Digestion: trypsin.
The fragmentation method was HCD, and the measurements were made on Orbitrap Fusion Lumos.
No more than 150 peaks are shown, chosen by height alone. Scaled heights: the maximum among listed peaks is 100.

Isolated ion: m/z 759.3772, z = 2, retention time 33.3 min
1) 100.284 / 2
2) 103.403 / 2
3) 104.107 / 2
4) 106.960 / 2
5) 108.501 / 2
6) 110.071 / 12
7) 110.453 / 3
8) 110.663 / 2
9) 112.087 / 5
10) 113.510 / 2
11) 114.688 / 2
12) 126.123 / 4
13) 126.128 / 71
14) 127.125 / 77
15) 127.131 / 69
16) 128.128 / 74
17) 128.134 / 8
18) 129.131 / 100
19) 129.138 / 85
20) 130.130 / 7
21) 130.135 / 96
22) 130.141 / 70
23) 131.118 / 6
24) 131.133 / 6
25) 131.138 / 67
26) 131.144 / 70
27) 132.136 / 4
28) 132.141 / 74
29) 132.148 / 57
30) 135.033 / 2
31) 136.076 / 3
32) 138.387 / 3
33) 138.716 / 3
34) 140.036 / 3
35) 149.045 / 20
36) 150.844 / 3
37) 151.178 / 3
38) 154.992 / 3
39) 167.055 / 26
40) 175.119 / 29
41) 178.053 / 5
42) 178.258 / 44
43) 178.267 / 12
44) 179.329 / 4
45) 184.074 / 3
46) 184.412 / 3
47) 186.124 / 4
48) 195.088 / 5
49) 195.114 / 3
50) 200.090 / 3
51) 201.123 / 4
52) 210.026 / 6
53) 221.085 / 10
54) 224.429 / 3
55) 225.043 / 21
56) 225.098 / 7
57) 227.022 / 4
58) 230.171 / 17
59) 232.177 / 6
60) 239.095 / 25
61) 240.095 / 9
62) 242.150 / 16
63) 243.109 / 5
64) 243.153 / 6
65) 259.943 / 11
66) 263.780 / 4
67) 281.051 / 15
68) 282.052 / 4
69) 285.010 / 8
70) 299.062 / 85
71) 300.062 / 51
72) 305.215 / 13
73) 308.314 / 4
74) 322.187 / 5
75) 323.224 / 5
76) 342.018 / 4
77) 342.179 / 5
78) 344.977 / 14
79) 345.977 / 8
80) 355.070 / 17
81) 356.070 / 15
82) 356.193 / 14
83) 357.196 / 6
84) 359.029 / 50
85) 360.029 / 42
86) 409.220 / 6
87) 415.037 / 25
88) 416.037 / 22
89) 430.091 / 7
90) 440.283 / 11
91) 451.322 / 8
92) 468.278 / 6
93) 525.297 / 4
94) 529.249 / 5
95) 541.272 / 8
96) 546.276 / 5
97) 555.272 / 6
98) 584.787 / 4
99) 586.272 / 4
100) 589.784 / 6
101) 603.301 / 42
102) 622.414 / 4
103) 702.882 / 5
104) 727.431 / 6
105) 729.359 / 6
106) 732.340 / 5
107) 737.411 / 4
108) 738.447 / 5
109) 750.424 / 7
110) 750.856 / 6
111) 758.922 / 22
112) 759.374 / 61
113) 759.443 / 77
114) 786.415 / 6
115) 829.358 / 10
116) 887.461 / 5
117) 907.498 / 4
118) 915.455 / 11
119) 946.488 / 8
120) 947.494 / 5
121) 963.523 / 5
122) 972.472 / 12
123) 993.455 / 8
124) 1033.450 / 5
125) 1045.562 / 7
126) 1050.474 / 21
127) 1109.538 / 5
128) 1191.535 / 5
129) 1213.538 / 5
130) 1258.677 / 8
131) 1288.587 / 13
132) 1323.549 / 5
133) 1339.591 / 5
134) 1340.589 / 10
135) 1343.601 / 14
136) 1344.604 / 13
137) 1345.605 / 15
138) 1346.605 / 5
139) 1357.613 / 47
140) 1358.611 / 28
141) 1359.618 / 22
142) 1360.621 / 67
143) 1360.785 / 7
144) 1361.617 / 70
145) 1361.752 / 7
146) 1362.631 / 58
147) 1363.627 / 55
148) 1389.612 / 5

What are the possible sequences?
(tmtpro)-YGFNEGHSFR
Estimated probability: 0.99

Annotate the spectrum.
129.13 is reporter ion, 130.14 is reporter ion, 129.14 is reporter ion, 127.13 is reporter ion, 128.13 is reporter ion, 132.14 is reporter ion, 126.13 is reporter ion, 130.14 is reporter ion, 131.14 is reporter ion, 127.13 is reporter ion, 131.14 is reporter ion, 759.37 is parent++, 132.15 is reporter ion, 603.30 is y5+, 175.12 is y1+, 1050.47 is y9+, 305.22 is intact tag, 972.47 is b6+, 110.07 is imm. H, 440.28 is a1+, 915.46 is b5+, 829.36 is y7-NH3+, 128.13 is reporter ion, 993.46 is y8+, 130.13 is reporter ion, 750.86 is parent-NH3++, 589.78 is b8-H2O++, 555.27 is b7++, 468.28 is b1+, 786.42 is b4+, 409.22 is y3+, 131.13 is reporter ion, 732.34 is y6+, 112.09 is imm. R-NH3, 529.25 is y4-NH3+, 1109.54 is b7+, 1033.45 is y9-NH3+, 887.46 is a5+, 546.28 is y4+, 322.19 is y2+, 132.14 is reporter ion, 525.30 is b2+, 126.12 is reporter ion, 586.27 is y5-NH3+, 136.08 is imm. Y

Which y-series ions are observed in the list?
y1, y2, y3, y4, y5, y6, y8 and y9.

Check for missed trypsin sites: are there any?
Zero.